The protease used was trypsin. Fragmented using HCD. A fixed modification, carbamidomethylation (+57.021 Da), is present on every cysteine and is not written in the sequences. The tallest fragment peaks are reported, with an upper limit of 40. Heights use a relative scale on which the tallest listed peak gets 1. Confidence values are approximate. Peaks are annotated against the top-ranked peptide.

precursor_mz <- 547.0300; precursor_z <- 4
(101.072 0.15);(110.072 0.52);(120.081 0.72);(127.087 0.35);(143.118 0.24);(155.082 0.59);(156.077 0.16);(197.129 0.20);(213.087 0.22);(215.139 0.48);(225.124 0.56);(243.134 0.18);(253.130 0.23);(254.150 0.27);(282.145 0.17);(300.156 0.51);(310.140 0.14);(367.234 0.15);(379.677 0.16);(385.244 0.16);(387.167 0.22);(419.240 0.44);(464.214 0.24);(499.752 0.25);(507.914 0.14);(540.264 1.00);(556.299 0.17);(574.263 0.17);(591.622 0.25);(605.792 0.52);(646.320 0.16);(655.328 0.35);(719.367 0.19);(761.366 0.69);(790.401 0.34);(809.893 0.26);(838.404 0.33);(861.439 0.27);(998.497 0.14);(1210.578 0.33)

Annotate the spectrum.
419.240 [y3] | 556.299 [y4] | 719.367 [y5] | 790.401 [y6] | 861.439 [y7] | 998.497 [y8] | 499.752 [y8^2+] | 1210.578 [y10] | 605.792 [y10^2+] | 655.328 [y11^2+] | 761.366 [y13^2+] | 507.914 [y13^3+] | 809.893 [y14^2+] | 540.264 [y14^3+] | 838.404 [y15^2+] | 591.622 [y16^3+] | 243.134 [b2] | 300.156 [b3] | 646.320 [y11-H2O^2+] | 225.124 [b2-H2O] | 282.145 [b3-H2O] | 215.139 [a2] | 127.087 [internal PG-CO] | 155.082 [internal PG] | 197.129 [internal VP] | 213.087 [internal PD] | 310.140 [internal PPD] | 464.214 [internal PGPPD] | 110.072 [Imm-H] | 120.081 [Imm-F]

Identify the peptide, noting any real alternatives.
Q[Deamidated]LGLPGPPDVPDHAAYHPFR
P(correct): 95%
Close rivals: n/a

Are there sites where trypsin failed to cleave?
Missed sites: 0.

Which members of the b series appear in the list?
b2 and b3.